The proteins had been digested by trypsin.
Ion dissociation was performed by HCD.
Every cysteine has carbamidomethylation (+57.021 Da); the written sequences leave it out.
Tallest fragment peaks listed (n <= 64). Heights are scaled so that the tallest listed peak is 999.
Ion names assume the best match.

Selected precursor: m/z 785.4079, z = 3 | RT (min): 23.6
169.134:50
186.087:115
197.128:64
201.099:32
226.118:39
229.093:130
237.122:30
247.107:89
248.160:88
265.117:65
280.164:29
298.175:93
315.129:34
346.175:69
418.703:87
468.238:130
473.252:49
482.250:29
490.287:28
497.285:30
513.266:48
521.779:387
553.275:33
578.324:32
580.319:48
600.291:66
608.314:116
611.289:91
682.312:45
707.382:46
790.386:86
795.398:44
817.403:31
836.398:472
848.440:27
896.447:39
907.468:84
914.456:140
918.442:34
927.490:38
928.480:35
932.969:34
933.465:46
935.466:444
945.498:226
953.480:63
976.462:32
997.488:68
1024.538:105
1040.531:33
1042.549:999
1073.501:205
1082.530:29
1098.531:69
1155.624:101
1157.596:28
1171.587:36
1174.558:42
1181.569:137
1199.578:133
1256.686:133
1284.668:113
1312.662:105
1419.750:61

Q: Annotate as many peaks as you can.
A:
y2 +TK: 248.160
y4 +EL: 490.287
y7 +SRD: 848.440
y8 +P: 945.498
y8(2+): 473.252
y9 +P: 1042.549
y9(2+): 521.779
y10 +L: 1155.624
y10(2+): 578.324
y11 +T: 1256.686
y12 +Y: 1419.750
b2 +[Carbamyl]-GQ: 229.093
b4 +PR: 482.250
b5 +E: 611.289
b7 +PQ: 836.398
b7(2+): 418.703
b8 +V: 935.466
b8(2+): 468.238
b9 +Y: 1098.531
b10 +T: 1199.578
b10(2+): 600.291
b11 +L: 1312.662
b16(2+): 932.969
b17(2+) +E: 997.488
y8-H2O: 927.490
y8-NH3: 928.480
y9-H2O: 1024.538
y9-NH3(2+): 513.266
b8-NH3: 918.442
b10-H2O: 1181.569
a2: 201.099
a8: 907.468
a10: 1171.587
a11: 1284.668
QP internal: 226.118
YT-CO internal: 237.122
YT-H2O internal: 247.107
YT internal: 265.117
PPSRD internal: 553.275
PREPQ internal: 608.314
PPSRDE internal: 682.312
PREPQV internal: 707.382
b16(2+) 13C: 933.465

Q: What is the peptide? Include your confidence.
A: [Carbamyl]-GQPREPQVYTLPPSRDELTK
Probability: 0.99

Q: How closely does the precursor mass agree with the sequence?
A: Calculation gives m/z 785.4082, hence an error of -0.3 ppm.

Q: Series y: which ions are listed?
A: y2, y4, y7, y8, y9, y10, y11 and y12.

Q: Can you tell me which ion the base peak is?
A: m/z 1042.549: y9, the last 9 residues (PPSRDELTK), charge 1+.